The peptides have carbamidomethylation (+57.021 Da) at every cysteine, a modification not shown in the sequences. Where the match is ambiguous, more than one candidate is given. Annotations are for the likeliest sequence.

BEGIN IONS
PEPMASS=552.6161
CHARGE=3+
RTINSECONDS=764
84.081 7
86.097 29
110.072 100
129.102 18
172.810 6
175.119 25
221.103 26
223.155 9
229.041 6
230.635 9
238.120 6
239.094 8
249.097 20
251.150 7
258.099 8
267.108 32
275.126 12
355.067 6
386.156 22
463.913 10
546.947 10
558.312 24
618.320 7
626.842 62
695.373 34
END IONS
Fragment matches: [(175.119, "y1 +R"), (230.635, "y3²⁺ +RE"), (558.312, "y9²⁺"), (626.842, "y10²⁺ +H"), (695.373, "y11²⁺ +H"), (463.913, "y11³⁺"), (267.108, "b2 +EH"), (249.097, "b2-H2O"), (386.156, "b3-H2O"), (546.947, "prec-NH3³⁺"), (223.155, "int(HL-CO)"), (251.150, "int(HL)"), (275.126, "int(HH)"), (86.097, "Imm-L/I"), (110.072, "Imm-H")]
Interpretation: EHHHLNSLIDRER 90%
Mods: none
Molecular formula: C69H110N26O22
Protein: Metal-dependent hydrolase (CCNA_01406, A0A0H3C6G1)
Position in protein: 90-102
Protein's organism: Caulobacter vibrioides

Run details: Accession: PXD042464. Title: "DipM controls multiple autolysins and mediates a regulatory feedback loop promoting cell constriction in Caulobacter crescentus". The sample derives from Caulobacter vibrioides. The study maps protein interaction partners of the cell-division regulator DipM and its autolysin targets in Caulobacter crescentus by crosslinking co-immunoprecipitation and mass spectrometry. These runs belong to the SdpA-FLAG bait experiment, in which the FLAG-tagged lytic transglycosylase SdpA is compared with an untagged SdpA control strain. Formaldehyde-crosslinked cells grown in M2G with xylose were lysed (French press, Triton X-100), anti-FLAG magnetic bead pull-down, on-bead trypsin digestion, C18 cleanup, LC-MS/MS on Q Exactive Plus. Sample conditions: strain: NA1000 derivative; material: cells; extract: anti-FLAG co-immunoprecipitation after formaldehyde crosslinking. The proteins underwent trypsin digestion. Acquisition: HCD on Q Exactive Plus.